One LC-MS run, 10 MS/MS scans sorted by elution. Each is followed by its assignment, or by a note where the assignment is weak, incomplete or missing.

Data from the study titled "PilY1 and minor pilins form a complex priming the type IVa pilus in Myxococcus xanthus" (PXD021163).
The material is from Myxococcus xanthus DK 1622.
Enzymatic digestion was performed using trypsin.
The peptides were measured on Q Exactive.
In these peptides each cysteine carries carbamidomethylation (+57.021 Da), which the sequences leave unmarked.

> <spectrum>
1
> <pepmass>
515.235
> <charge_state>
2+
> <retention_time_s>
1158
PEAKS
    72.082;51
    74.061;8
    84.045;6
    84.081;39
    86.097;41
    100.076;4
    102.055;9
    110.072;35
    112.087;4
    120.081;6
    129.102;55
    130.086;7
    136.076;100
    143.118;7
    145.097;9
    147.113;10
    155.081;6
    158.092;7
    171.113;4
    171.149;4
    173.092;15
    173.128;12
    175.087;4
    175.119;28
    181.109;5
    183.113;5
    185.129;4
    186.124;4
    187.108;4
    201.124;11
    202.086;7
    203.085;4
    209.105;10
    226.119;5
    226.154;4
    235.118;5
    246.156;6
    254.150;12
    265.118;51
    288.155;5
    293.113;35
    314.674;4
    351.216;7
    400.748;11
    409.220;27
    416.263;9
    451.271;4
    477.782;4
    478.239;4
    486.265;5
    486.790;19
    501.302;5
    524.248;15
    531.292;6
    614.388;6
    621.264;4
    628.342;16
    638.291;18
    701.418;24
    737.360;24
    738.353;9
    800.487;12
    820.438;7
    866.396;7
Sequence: YEVNN[+0.9840]AYR
Estimated probability: 0.98
Modifications: deamidation on N5
Matched intensity: 43%
Protein's organism: Myxococcus xanthus
Neutral mass: 1028.455 Da
Interpreted peaks: 136.076 imm Y; 265.118 a2; 72.082 imm V; 293.113 b2; 175.119 y1; 409.220 y3; 737.360 y6; 638.291 y5; 524.248 y4; 102.055 imm E; 158.092 y1-NH3; 866.396 y7; 84.045 imm E-H2O; 112.087 imm R-NH3

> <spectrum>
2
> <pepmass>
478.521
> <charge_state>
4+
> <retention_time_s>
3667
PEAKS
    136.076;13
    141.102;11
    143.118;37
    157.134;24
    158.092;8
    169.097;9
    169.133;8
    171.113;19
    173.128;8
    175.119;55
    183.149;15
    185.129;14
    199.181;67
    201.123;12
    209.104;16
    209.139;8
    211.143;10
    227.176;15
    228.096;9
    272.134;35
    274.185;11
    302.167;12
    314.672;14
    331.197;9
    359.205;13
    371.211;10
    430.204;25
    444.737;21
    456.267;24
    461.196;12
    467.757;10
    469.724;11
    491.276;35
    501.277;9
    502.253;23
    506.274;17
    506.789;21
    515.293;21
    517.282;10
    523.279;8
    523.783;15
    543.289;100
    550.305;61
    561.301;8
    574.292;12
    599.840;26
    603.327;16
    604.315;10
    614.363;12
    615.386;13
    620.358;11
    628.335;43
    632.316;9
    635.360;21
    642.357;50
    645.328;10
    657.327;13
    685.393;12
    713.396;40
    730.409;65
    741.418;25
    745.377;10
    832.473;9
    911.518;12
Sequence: RN[+0.9840]SALVAVSTGLLHGMKR
Estimated probability: 0.90
Modifications: deamidation on N2
Matched intensity: 67%
Protein's organism: Myxococcus xanthus
Neutral mass: 1910.055 Da
Interpreted peaks: 543.289 b5; 199.181 int. LL-CO; 730.409 b15-H2O++; 550.305 y10++; 175.119 y1; 642.357 b6; 628.335 y5; 713.396 b7; 143.118 int. VA-CO; 491.276 y4; 272.134 b2; 599.840 y11++; 741.418 y6; 430.204 b4; 157.134 int. AL-CO; 456.267 y8++; 515.293 a5; 506.789 y9++; 635.360 y12++; 171.113 int. VA; 227.176 int. LL; 185.129 int. AL; 314.672 y5++; 614.363 a6; 911.518 y8; 371.211 y6++; 158.092 y1-NH3

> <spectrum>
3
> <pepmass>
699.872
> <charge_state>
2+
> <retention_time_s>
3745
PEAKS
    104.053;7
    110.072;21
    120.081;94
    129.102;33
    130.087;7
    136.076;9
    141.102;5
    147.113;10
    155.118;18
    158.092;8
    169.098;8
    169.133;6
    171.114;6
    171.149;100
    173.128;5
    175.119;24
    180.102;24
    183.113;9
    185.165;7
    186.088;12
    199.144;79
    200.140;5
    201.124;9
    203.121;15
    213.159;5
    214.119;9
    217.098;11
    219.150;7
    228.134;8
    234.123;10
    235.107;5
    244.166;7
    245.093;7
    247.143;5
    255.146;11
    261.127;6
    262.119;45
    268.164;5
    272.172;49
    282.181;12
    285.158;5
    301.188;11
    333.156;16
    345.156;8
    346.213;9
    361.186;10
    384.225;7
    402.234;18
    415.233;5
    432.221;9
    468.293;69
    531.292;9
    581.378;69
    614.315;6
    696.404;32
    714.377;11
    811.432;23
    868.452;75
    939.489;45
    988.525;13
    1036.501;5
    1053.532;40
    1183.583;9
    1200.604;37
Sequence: VVFNAGN[+0.9840]DIPVPR
Estimated probability: 0.99
Modifications: deamidation on N7
Matched intensity: 71%
Protein's organism: Myxococcus xanthus
Neutral mass: 1397.729 Da
Interpreted peaks: 171.149 a2; 120.081 imm F; 199.144 b2; 868.452 y8; 581.378 y5; 468.293 y4; 272.172 y2; 262.119 int. FN; 939.489 y9; 1053.532 y10; 1200.604 y11; 696.404 y6; 175.119 y1; 811.432 y7; 333.156 int. FNA; 186.088 int. NA; 255.146 y2-NH3; 234.123 int. FN-CO; 361.186 int. VFN; 346.213 b3; 531.292 b5; 1183.583 y11-NH3; 432.221 int. VFNA; 158.092 y1-NH3; 219.150 int. VF-CO; 1036.501 y10-NH3; 247.143 int. VF

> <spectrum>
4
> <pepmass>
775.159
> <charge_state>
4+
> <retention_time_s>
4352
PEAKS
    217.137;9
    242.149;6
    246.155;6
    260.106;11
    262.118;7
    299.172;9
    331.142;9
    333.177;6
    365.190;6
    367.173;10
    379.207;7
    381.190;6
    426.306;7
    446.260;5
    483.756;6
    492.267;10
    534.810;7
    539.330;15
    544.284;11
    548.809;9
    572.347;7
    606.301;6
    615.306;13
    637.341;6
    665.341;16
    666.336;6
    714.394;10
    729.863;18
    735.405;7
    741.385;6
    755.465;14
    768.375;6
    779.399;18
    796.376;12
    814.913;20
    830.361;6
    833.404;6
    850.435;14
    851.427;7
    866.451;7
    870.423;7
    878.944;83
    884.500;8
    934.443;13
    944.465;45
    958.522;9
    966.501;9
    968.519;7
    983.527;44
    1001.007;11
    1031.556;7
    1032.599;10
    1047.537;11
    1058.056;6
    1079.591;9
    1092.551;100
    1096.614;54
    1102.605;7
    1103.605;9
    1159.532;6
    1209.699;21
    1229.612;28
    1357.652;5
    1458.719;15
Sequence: KLAIQGGSNGGLLMGAAVTQHPEMYGAVVAR as its M+1 isotope
Estimated probability: 0.99
Modifications: none
Matched intensity: 69%
Protein's organism: Myxococcus xanthus
Neutral mass: 3096.607 Da (M+1 peak)
Interpreted peaks: 1092.551 y10; 878.944 y17++; 1096.614 b12; 944.465 y18++; 983.527 b11; 1229.612 y11; 1209.699 b13; 814.913 y15++; 779.399 y14++; 729.863 y13++; 1458.719 y13; 850.435 y16++; 615.306 y11++; 1001.007 y19++; 260.106 int. MGA; 492.267 b11++; 367.173 int. TQH; 1079.591 b12-NH3; 299.172 int. IQG; 548.809 b12++; 966.501 b11-NH3; 331.142 int. MGAA; 870.423 y17-NH3++; 426.306 b4; 866.451 y8; 572.347 y6; 246.155 y2; 483.756 b11-NH3++; 606.301 y11-H2O++; 242.149 int. IQ; 1357.652 y12

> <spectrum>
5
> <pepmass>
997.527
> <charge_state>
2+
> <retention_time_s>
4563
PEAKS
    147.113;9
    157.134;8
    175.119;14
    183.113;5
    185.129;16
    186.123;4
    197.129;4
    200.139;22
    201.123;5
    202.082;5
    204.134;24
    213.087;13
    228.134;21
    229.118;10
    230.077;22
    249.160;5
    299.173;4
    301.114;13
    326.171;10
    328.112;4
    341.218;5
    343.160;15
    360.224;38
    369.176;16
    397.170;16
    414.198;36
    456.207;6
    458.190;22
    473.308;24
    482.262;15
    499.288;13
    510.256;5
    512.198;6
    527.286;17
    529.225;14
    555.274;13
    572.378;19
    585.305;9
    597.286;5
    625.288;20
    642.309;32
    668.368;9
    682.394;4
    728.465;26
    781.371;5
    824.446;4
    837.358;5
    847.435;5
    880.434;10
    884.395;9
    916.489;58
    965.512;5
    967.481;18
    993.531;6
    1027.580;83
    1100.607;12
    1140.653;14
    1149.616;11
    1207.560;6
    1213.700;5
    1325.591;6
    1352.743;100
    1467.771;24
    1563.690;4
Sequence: LANN[+0.9840]LDPDLPSDGVVIGVGK
Estimated probability: 0.65
Runners-up: LAN[+0.9840]NLDPDLPSDGVVIGVGK, 0.35
Protein's organism: Myxococcus xanthus
Neutral mass: 1993.039 Da
Interpreted peaks for the first candidate: 1352.743 y14; 1027.580 y11; 360.224 y4; 414.198 b4; 642.309 b6; 728.465 y8; 204.134 y2; 473.308 y5; 1467.771 y15; 230.077 int. NN[+0.9840]; 458.190 int. NN[+0.9840]LD; 625.288 b6-NH3; 572.378 y6; 967.481 b9; 527.286 b5; 397.170 b4-NH3; 185.129 b2; 343.160 int. NN[+0.9840]L; 1140.653 y12; 555.274 int. PSDGVV; 301.114 int. ANN[+0.9840]; 213.087 int. DP; 499.288 a5; 326.171 int. LDP; 229.118 int. N[+0.9840]L; 147.113 y1; 668.368 y14-NH3++; 157.134 a2; 456.207 int. PSDGV; 202.082 int. NN[+0.9840]-CO; 510.256 b5-NH3; 837.358 b8-NH3; 201.123 int. N[+0.9840]L-CO; 186.123 y2-H2O; 328.112 int. DPD; 299.173 b3

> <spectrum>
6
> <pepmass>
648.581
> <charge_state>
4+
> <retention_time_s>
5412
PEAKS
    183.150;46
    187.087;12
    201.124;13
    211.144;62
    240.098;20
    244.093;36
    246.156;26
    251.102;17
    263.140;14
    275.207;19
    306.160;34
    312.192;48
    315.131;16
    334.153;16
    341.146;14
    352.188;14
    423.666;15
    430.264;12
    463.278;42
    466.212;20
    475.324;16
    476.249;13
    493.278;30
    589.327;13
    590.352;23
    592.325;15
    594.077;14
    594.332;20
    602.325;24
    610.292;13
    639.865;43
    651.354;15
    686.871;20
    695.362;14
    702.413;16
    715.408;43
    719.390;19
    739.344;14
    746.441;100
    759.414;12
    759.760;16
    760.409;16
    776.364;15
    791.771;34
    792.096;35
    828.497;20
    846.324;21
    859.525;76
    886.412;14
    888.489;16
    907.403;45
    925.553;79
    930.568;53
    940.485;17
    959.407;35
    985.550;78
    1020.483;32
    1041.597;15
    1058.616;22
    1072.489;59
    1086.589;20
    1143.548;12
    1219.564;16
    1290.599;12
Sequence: FWEMHDLLFAN[+0.9840]QQALGVDSLKK
Estimated probability: 0.70
Runners-up: FWEMHDLLFANQ[+0.9840]QALGVDSLKK, 0.25
Protein's organism: Myxococcus xanthus
Neutral mass: 2590.295 Da
Interpreted peaks for the first candidate: 746.441 y7; 859.525 y8; 1072.489 b8; 930.568 y9; 959.407 b7; 306.160 a2; 590.352 y5; 1058.616 y10; 846.324 b6; 686.871 y13++; 275.207 y2; 1219.564 b9; 760.409 y14++; 475.324 y4; 334.153 b2; 315.131 int. AN[+0.9840]Q; 423.666 b6++; 651.354 y12++; 1041.597 y10-NH3; 610.292 b9++; 1290.599 b10; 430.264 y8++

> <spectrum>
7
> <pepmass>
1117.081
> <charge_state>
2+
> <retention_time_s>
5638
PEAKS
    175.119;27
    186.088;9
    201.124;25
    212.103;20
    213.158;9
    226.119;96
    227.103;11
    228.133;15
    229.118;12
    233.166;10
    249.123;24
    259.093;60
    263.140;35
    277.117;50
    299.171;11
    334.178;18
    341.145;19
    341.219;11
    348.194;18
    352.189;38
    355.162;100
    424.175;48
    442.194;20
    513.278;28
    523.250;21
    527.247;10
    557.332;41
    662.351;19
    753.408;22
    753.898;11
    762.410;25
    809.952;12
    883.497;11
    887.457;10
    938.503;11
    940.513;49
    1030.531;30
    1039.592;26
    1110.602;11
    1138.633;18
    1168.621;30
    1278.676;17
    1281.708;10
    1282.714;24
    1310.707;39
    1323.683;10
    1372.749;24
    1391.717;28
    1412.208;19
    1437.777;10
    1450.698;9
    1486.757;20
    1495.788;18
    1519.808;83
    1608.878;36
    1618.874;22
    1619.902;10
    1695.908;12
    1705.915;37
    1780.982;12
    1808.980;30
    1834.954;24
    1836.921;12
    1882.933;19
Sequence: ATPQESVGALRSLGQLSLFEE as its M+1 isotope
Estimated probability: 0.99
Modifications: none
Matched intensity: 43%
Protein's organism: Myxococcus xanthus
Neutral mass: 2232.147 Da (M+1 peak)
Interpreted peaks: 355.162 int. PQE; 1519.808 y14; 259.093 y2-H2O; 424.175 y3; 1310.707 b13; 1705.915 y16; 1608.878 b16; 1030.531 y19++; 1808.980 b18; 1282.714 a13; 1834.954 y17; 1618.874 y15; 442.194 int. PQES; 348.194 int. SLF; 1495.788 b15; 1278.676 y11; 228.133 int. VGA; 1695.908 b17; 809.952 y15++; 1110.602 b11; 341.219 int. VGAL; 299.171 int. LGQ; 527.247 b5

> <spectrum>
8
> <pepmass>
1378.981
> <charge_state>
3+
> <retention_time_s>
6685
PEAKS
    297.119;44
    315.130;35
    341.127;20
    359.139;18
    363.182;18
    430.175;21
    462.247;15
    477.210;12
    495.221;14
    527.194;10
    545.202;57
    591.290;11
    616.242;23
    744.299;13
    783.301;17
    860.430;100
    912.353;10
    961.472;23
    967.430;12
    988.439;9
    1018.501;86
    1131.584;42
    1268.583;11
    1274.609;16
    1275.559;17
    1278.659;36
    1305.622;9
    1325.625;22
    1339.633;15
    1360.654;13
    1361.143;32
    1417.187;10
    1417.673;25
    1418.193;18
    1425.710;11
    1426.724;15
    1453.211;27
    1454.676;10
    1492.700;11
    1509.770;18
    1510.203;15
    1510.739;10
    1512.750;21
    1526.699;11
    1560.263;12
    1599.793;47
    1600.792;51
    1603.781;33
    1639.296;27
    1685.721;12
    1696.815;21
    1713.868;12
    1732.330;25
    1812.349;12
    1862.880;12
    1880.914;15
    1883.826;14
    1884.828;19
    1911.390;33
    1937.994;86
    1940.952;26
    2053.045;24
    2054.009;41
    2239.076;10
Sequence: EGQPTCADASTLALATGDHWN[+0.9840]GPAISSFFLGTPTAEVMGR
Estimated probability: 0.80
Runners-up: anything else, 0.20
Neutral mass: 4133.921 Da
Interpreted peaks: 860.430 y8; 1937.994 y19; 1018.501 y10; 545.202 int. PTCAD; 1600.792 y15 M+1; 1599.793 y15; 297.119 b3-H2O; 1131.584 y11; 1278.659 y12; 315.130 b3; 2053.045 y20; 961.472 y9; 616.242 int. PTCADA; 1512.750 y14; 430.175 int. PTCA; 341.127 int. PTC-H2O; 359.139 int. PTC; 363.182 y3; 1274.609 y24++; 462.247 y4; 1426.724 y13 M+1; 495.221 b5-H2O; 744.299 b7; 1360.654 y26++; 1268.583 b25++; 1425.710 y13; 591.290 y5; 912.353 b9-H2O; 2239.076 y21; 1417.187 y27++

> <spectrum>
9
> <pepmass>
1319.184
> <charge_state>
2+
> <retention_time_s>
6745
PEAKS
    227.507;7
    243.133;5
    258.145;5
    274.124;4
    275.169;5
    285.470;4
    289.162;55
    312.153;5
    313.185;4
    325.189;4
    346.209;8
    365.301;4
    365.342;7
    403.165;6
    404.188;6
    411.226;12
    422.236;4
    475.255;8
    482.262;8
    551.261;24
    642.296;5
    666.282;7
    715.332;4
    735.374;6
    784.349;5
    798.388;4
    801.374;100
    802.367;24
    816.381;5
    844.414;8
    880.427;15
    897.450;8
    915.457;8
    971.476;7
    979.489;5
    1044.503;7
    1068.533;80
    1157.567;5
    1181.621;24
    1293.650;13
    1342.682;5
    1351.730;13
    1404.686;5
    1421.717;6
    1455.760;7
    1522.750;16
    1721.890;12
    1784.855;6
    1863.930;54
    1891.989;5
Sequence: TPDGGFGLAVELQGILPGIPNDEAQK as its M+1 isotope
Estimated probability: 0.99
Modifications: none
Matched intensity: 51%
Protein's organism: Myxococcus xanthus
Neutral mass: 2636.353 Da (M+1 peak)
Interpreted peaks: 801.374 y7; 1068.533 y10; 1181.621 y11; 1351.730 y13; 1721.890 y16; 897.450 b10-H2O; 346.209 y3; 915.457 b10; 475.255 y4; 971.476 y9; 1044.503 b11; 1455.760 b15; 1157.567 b12; 275.169 y2; 258.145 y2-NH3; 1342.682 b14; 816.381 b9; 1891.989 y18; 784.349 y7-NH3; 243.133 int. EL; 325.189 int. IPN; 798.388 b9-H2O

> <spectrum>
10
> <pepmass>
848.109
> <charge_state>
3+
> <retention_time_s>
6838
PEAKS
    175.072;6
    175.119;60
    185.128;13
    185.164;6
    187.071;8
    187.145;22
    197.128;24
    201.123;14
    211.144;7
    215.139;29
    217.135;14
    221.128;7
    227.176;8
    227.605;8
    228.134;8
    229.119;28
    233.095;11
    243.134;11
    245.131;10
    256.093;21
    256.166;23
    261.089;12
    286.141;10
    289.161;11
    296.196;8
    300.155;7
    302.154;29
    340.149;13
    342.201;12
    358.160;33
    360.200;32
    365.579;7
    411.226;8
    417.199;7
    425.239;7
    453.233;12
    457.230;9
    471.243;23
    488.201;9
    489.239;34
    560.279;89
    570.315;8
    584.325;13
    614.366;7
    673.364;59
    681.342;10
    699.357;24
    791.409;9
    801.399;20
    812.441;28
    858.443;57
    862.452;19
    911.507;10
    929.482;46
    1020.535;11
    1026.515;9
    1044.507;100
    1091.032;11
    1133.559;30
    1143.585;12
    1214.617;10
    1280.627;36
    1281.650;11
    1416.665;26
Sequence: ELDLLDIVTLN[+0.9840]SAVDAGQLAEANR as its M+1 isotope
Estimated probability: 0.85
Runners-up: anything else, 0.15
Modifications: deamidation on N11
Matched intensity: 67%
Protein's organism: Myxococcus xanthus
Neutral mass: 2541.305 Da (M+1 peak)
Interpreted peaks: 1044.507 y10; 560.279 y5; 175.119 y1; 673.364 y6; 858.443 y8; 929.482 y9; 489.239 y4; 358.160 b3; 360.200 y3; 215.139 a2; 229.119 int. LD; 812.441 b7; 1416.665 y14; 699.357 b6; 471.243 b4; 201.123 int. VT; 340.149 b3-H2O; 185.128 int. LA; 584.325 b5; 1143.585 y11; 342.201 int. LDL; 453.233 b4-H2O; 243.134 b2; 289.161 y2; 911.507 b8; 286.141 int. AVD; 1214.617 y12; 681.342 b6-H2O; 457.230 int. DLLD; 187.071 int. DA; 227.176 int. LL; 417.199 int. TLN[+0.9840]S